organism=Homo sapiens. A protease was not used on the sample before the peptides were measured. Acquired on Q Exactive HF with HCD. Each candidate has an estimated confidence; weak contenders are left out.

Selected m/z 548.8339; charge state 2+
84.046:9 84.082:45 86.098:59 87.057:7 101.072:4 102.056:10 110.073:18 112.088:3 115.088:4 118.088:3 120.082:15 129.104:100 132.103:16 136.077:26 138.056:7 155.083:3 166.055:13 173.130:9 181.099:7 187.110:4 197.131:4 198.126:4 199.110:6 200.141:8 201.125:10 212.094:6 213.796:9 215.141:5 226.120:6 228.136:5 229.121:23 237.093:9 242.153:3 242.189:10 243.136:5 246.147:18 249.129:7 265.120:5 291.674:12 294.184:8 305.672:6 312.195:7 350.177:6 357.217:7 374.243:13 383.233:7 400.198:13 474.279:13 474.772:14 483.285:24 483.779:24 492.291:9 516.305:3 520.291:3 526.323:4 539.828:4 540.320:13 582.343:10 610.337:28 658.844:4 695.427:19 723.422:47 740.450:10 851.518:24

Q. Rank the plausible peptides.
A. RENPIIKNL (99%)

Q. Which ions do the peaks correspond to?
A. imm E-H2O 84.046, imm K-NH3 84.082, imm L/I 86.098, imm N 87.057, imm E 102.056, imm R-NH3 112.088, y1 132.103, y2-H2O 228.136, y2-NH3 229.121, y2 246.147, b4^2+ 249.129, b5^2+ 305.672, y3-NH3 357.217, y3 374.243, b3 400.198, b8-H2O^2+ 474.279, b8-NH3^2+ 474.772, b8^2+ 483.285, b8^2+ iso1 483.779, parent-H2O^2+ 539.828, parent-NH3^2+ 540.320, a5 582.343, b5 610.337, a6 695.427, b6 723.422, b7 851.518

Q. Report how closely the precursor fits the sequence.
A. Error +12.0 ppm vs. calculated m/z 548.8273.

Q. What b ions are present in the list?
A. b3, b4, b5, b6, b7 and b8.